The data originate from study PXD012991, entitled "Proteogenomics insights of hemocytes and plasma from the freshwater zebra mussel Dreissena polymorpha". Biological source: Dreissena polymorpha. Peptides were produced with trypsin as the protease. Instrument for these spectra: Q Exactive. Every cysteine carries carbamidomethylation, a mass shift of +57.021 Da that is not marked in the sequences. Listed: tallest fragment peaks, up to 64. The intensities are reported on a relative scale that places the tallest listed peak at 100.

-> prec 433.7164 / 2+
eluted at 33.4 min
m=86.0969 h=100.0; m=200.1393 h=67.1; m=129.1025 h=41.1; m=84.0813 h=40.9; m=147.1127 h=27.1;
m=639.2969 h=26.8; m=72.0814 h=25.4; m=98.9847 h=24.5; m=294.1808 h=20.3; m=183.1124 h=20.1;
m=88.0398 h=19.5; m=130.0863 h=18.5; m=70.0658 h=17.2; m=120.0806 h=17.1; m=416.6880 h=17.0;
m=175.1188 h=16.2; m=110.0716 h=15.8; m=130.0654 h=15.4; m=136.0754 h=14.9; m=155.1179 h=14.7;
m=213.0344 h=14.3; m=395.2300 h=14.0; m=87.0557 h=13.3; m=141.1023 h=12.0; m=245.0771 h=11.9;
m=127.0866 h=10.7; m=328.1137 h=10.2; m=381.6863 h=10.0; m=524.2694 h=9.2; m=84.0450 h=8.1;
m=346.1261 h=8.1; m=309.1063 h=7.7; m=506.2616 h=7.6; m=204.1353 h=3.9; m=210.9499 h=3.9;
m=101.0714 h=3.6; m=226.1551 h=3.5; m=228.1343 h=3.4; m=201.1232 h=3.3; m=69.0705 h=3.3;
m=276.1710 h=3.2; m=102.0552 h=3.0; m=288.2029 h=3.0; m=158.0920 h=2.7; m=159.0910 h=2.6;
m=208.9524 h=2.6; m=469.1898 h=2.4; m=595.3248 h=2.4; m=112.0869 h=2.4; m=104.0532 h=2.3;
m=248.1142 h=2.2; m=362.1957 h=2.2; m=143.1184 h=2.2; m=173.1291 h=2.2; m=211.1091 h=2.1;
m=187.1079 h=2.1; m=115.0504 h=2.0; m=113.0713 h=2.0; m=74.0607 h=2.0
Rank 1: NIDETFK
Match probability: 99%
Modifications: none; Formula: C38H59N9O14; Monoisotopic mass: 865.4181 Da; Mass error: +0.1 ppm; Intensity explained: 62%; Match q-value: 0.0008; Protein: Phosphoinositide phospholipase C (DPMN_018339, A0A9D4S916); Protein positions: 822-828; Protein's organism: Dreissena polymorpha; Measured neutral mass: 865.418 Da; Order not fixed by the main ion series: N1-I2
Ion assignments:
74.0607 → imm. T
84.0450 → imm. E-H2O
84.0813 → imm. K-NH3
86.0969 → imm. L/I
87.0557 → a1
88.0398 → imm. D
102.0552 → imm. E
120.0806 → imm. F
129.1025 → y1-H2O
130.0863 → y1-NH3
147.1127 → y1
200.1393 → a2
211.1091 → b2-NH3
228.1343 → b2
245.0771 → int. DE
276.1710 → y2-H2O
294.1808 → y2
328.1137 → int. DET-H2O
346.1261 → int. DET
395.2300 → y3
506.2616 → y4-H2O
524.2694 → y4
639.2969 → y5